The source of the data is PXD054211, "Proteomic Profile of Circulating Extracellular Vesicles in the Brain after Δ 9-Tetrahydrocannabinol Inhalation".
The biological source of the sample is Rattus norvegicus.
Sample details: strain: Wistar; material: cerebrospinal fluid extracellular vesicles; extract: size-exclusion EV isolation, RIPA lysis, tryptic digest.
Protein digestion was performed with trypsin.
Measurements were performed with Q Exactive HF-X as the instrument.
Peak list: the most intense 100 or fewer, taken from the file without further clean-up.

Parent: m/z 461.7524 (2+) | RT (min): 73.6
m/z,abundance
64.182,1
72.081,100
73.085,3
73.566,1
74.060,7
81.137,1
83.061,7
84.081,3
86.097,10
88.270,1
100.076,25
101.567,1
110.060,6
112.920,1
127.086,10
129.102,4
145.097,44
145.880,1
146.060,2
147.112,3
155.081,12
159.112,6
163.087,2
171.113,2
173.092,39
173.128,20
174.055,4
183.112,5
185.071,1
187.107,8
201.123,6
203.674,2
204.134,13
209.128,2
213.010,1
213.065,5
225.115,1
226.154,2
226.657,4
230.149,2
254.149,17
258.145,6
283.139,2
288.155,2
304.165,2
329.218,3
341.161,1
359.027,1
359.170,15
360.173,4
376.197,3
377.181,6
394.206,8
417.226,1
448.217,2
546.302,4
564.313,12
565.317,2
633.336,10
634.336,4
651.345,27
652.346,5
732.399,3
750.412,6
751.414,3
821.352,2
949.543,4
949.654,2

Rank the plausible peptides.
ATVSGLW(+3.99)GK
Estimated probability: 90%

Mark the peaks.
72.081 -> V immonium, 73.085 -> V immonium 13C, 74.060 -> T immonium, 84.081 -> K-NH3 immonium, 86.097 -> L/I immonium, 129.102 -> y1-H2O, 145.097 -> a2, 147.112 -> y1, 155.081 -> b2-H2O, 171.113 -> int(GL), 173.092 -> b2, 173.128 -> int(TV-CO), 183.112 -> int(TV-H2O), 187.107 -> y2-NH3, 201.123 -> int(TV), 204.134 -> y2, 254.149 -> y4^2, 258.145 -> int(SGL), 288.155 -> int(TVS), 304.165 -> int(LW(+3.99)), 376.197 -> y3-H2O, 377.181 -> y3-NH3, 394.206 -> y3, 417.226 -> y8-H2O^2, 448.217 -> int(SGLW(+3.99)), 564.313 -> y5, 565.317 -> y5 13C, 633.336 -> y6-H2O, 634.336 -> y6-H2O 13C, 651.345 -> y6, 652.346 -> y6 13C, 732.399 -> y7-H2O, 750.412 -> y7, 751.414 -> y7 13C

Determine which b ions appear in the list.
b2.

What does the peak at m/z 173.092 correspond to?
m/z 173.092: b2, the first 2 residues (AT), charge 1+.

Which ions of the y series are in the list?
y1, y2, y3, y4, y5, y6 and y7.

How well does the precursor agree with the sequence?
Calculation gives m/z 461.7533, hence an error of -1.9 ppm.